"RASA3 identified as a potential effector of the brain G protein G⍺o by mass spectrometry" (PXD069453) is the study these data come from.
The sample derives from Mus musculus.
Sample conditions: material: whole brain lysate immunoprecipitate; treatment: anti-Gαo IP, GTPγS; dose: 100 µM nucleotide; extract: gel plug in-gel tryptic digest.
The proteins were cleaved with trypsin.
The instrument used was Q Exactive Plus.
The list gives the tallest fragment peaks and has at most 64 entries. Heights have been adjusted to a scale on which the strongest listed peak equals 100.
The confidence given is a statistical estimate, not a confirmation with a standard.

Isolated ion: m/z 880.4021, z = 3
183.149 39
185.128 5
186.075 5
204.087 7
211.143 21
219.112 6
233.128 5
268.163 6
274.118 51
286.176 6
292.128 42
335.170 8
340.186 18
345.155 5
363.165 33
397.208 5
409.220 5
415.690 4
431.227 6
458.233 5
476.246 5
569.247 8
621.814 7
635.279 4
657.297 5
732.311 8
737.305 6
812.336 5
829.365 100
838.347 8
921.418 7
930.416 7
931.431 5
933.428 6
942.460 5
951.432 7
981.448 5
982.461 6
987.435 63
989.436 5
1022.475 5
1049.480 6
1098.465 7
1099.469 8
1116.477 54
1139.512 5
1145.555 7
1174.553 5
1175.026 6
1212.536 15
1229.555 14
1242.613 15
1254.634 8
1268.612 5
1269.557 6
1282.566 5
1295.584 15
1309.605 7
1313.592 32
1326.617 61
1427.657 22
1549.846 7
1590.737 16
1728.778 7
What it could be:
1) GSFALDSPHHYTPIEGTPYC[+57.0215]FSR 99%
Modified residues: carbamidomethylation on C20
Molecular formula: C119H167N31O36S
Monoisotopic mass: 2638.1911 Da
Mass error: -2.5 ppm
Share of listed intensity explained: 81%
Backbone bonds with an ion: 15 of 22
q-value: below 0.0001
Taxon: Mus musculus
Assigned peaks: [(183.149, "internal PI-CO"), (185.128, "internal AL"), (211.143, "internal PI"), (219.112, "internal FA"), (274.118, "b_3-H2O"), (292.128, "b_3"), (335.170, "a_4"), (340.186, "internal PIE"), (345.155, "b_4-H2O"), (363.165, "b_4"), (397.208, "internal PIEG"), (409.220, "y_3"), (458.233, "b_5-H2O"), (476.246, "b_5"), (569.247, "y_4"), (657.297, "b_12 2+"), (732.311, "y_5"), (812.336, "y_6-NH3"), (829.365, "y_6"), (930.416, "y_7"), (981.448, "y_16 2+"), (987.435, "y_8"), (1049.480, "b_10"), (1098.465, "y_9-H2O"), (1099.469, "y_9-H2O isotope"), (1116.477, "y_9"), (1174.553, "y_20 2+"), (1212.536, "b_11"), (1229.555, "y_10"), (1282.566, "y_22-H2O 2+"), (1295.584, "b_12-H2O"), (1309.605, "y_11-NH3"), (1313.592, "b_12"), (1326.617, "y_11"), (1427.657, "y_12"), (1590.737, "y_13")]